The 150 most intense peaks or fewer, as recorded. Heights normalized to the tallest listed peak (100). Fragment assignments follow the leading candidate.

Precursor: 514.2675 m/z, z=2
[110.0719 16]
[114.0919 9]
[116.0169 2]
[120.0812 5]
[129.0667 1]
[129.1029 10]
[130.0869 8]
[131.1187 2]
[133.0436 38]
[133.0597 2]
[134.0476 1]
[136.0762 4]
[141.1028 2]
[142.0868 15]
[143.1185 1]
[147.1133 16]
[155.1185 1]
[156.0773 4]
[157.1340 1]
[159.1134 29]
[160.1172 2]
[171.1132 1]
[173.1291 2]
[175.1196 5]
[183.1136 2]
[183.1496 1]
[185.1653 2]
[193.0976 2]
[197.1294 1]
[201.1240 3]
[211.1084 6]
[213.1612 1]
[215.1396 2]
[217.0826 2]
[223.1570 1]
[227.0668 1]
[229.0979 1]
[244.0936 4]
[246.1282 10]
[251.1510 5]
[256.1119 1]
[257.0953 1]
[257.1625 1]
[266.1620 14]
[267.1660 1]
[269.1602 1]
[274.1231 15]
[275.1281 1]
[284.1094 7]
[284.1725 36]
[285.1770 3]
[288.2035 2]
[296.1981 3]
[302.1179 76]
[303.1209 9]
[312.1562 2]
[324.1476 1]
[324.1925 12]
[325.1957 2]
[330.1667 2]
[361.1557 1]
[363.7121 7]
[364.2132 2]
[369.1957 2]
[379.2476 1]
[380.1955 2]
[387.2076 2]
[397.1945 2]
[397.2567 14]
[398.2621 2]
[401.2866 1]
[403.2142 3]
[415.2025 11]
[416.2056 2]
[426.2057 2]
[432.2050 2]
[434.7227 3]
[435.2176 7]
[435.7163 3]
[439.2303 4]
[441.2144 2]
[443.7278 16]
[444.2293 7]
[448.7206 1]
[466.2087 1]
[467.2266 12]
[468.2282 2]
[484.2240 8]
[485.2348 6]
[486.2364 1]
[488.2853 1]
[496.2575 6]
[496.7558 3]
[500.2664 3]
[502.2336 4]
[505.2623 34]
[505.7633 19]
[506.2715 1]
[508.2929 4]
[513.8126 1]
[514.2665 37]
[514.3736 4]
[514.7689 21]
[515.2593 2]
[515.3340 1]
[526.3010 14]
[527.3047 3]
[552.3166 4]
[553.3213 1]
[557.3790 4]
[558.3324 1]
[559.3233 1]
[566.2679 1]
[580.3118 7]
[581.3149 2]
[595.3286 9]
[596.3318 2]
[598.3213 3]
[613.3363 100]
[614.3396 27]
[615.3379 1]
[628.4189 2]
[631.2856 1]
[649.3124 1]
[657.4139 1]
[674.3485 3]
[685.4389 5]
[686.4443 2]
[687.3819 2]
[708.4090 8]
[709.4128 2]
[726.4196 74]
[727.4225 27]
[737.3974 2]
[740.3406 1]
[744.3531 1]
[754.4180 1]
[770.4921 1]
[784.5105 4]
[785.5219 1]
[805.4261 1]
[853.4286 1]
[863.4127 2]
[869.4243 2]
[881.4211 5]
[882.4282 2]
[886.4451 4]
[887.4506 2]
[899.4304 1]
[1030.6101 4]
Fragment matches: y5 (613.3363) | b2 (302.1179) | y6 (726.4196) | imm C(cam) (133.0436) | precursor(2+) (514.2665) | y2 (284.1725) | precursor-18(2+) (505.2623) | y5+i (614.3396) | y6+i (727.4225) | precursor(2+)+i (514.7689) | precursor-18(2+)+i (505.7633) | imm H (110.0719) | y1 (147.1133) | y7(2+) (443.7278) | b1 (142.0868) | a2 (274.1231) | y3 (397.2567) | y4 (526.3010) | y2-18 (266.1620) | internal SEIH (467.2266) | b3 (415.2025) | y1-18 (129.1029) | a1 (114.0919) | b2+i (303.1209) | y1-17 (130.0869) | y6-18 (708.4090) | b4-18 (484.2240) | y7-17(2+) (435.2176) | b2-18 (284.1094) | y7(2+)+i (444.2293) | y6(2+) (363.7121) | internal IH (251.1510) | b7 (881.4211) | y7 (886.4451) | b4 (502.2336) | y4-18 (508.2929) | y2+i (285.1770) | y7-18(2+) (434.7227) | y4+i (527.3047) | y7-17(2+)+i (435.7163) | internal LS (201.1240) | y6-18+i (709.4128) | internal EIH (380.1955) | y3+i (398.2621) | internal LSE (330.1667) | b7(2+) (441.2144) | b7+i (882.4282) | internal SEIH+i (468.2282) | y6(2+)+i (364.2132) | internal LSE-18 (312.1562) | internal LS-18 (183.1136) | y7-17 (869.4243) | y7+i (887.4506) | b3+i (416.2056) | a3 (387.2076) | b7-18(2+) (432.2050) | b3-18 (397.1945) | internal SE (217.0826) | b7-18 (863.4127) | internal LS-28 (173.1291) | y3-18 (379.2476) | a7 (853.4286) | internal IH-28 (223.1570) | y5+2i (615.3379) | a2+i (275.1281) | internal C[Carbamidomethyl]LS (361.1557) | y2-18+i (267.1660) | imm C(cam)+i (134.0476)
Suggested sequence: [Formyl]-LC[Carbamidomethyl]LSEIHK
Reliability: fairly confident, 85%
Other possibilities: anything else - doubtful, 15%
Formula: C44H74N12O14S
Matched intensity: 77%
Observed mass: 1026.520 Da
Order taken from the database: none

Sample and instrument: Sample source (organism): Homo sapiens. Sample details: strain: HepG2; material: cells; genotype: ectopic expression of FLAG-tagged insulin receptor; extract: anti-FLAG immunoprecipitation of insulin receptor, on-bead trypsin digest. Proteins were digested with trypsin. Fragmentation: HCD; instrument: Orbitrap Fusion Lumos.